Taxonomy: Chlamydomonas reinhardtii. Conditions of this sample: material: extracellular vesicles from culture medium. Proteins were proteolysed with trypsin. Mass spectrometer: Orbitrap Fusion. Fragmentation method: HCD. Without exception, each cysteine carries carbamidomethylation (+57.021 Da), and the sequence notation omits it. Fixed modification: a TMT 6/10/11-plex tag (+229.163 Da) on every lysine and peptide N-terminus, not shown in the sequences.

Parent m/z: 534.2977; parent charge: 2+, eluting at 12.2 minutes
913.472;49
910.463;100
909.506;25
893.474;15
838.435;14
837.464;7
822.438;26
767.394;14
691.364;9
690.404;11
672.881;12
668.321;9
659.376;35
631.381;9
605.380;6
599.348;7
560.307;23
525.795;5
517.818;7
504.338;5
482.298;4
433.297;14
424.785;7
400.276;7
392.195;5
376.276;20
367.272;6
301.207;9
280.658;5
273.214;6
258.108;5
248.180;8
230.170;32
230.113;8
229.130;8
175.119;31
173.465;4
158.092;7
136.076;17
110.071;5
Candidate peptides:
1. AVCVYAR (99%)
Modifications: only the fixed ones
Chemical formula: C44[13C]4H79N12[15N]O12S
Calculated mass: 1066.5796 Da
Precursor mass error: +1.1 ppm
Share of listed intensity explained: 42%
Protein: Peptidase M20 dimerisation domain-containing protein (CHLRE_12g508500v5, A8IKB4)
Position in protein: 508-514
Protein's organism: Chlamydomonas reinhardtii
Measured neutral mass: 1066.581 Da
Fragment ions: imm. Y = 136.076, y1-17 = 158.092, y1 = 175.119, y2-17 = 229.130, tag ion = 230.170, a1 = 273.214, b1 = 301.207, y3-17 = 392.195, b2 = 400.276, b3 = 560.307, a4 = 631.381, b4 = 659.376, y5 = 668.321, y6 = 767.394, b5 = 822.438, b6 = 893.474